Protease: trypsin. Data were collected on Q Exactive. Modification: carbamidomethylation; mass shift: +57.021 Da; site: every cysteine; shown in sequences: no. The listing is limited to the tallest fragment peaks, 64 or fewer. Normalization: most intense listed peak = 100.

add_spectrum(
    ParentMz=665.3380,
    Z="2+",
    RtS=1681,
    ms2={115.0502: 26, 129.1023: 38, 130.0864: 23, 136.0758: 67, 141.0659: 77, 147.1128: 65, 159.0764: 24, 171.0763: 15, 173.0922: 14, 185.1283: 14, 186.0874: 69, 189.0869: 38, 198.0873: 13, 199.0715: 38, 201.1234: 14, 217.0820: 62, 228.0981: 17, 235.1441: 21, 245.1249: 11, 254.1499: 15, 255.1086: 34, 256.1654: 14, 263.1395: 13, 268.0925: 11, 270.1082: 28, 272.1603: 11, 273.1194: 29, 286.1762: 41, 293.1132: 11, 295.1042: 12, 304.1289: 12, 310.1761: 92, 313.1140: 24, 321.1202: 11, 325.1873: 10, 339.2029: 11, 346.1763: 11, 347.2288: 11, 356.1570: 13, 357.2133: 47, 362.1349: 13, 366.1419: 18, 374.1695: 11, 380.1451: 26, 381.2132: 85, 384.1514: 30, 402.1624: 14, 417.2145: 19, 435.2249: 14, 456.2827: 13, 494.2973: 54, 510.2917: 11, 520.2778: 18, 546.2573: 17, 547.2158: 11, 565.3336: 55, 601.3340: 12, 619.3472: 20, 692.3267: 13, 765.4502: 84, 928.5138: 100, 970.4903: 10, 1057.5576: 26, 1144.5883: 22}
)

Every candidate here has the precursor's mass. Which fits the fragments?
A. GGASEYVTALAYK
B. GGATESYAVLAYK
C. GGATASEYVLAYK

GGASEYVTALAYK, candidate A.

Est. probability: 99%
Ion assignments:
y1 147.1128
y2 310.1761
y3 381.2132
y4 494.2973
y5 565.3336
y7 765.4502
y8 928.5138
y9 1057.5576
y10 1144.5883
b2 115.0502
b3 186.0874
b4 273.1194
b5 402.1624
y1-H2O 129.1023
y1-NH3 130.0864
y9-H2O++ 520.2778
b4-H2O 255.1086
b5-H2O 384.1514
b6-H2O 547.2158
a4 245.1249
a5 374.1695
internal AS-H2O 141.0659
internal AS 159.0764
internal TA 173.0922
internal AL 185.1283
internal SE-CO 189.0869
internal SE-H2O 199.0715
internal VT 201.1234
internal SE 217.0820
internal YV-CO 235.1441
internal VTA-H2O 254.1499
internal ALA 256.1654
internal YV 263.1395
internal VTA 272.1603
internal TAL 286.1762
internal EY 293.1132
internal TALA 357.2133
internal SEY-H2O 362.1349
internal SEY 380.1451
internal YVTA 435.2249
imm. Y 136.0758